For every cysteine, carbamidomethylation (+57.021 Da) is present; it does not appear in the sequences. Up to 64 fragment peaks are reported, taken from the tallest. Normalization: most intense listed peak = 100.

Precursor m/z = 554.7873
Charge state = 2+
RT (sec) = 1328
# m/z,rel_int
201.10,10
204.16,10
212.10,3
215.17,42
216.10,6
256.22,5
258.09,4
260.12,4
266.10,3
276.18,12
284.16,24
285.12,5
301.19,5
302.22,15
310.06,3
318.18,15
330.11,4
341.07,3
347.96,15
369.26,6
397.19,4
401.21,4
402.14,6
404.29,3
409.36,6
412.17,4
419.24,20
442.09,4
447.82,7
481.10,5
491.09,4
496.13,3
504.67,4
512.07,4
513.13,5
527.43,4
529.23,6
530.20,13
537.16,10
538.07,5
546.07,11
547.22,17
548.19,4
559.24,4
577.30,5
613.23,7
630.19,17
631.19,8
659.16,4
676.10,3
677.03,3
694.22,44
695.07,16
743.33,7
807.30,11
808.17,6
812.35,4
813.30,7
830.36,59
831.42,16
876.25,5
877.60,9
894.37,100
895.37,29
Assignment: TISIM[+15.9949]QTNGK, probability 99%
Precursor mass error: +0.6 ppm; Bonds covered: 7 of 9; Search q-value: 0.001; Taxon: Bacillus subtilis
Annotated peaks: 204.16 = y2, 215.17 = b2, 284.16 = b3-H2O, 301.19 = y3-NH3, 302.22 = b3, 318.18 = y3, 347.96 = y6++, 397.19 = b4-H2O, 401.21 = y4-H2O, 419.24 = y4, 529.23 = y5-H2O, 530.20 = y5-NH3, 546.07 = precursor-H2O++, 547.22 = y5, 548.19 = y5 isotope, 694.22 = y6, 695.07 = y6 isotope, 807.30 = y7, 808.17 = y7 isotope, 894.37 = y8, 895.37 = y8 isotope

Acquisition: The specimen is from Bacillus subtilis subsp. subtilis NCIB 3610 = ATCC 6051 = DSM 10. Conditions of this sample: strain: NCIB 3610; material: pellicle biofilm cells; time: 32 h. Proteins were subjected to digestion with trypsin. Peptide fragmentation: HCD. Expect fragment mass errors of up to 0.5 m/z.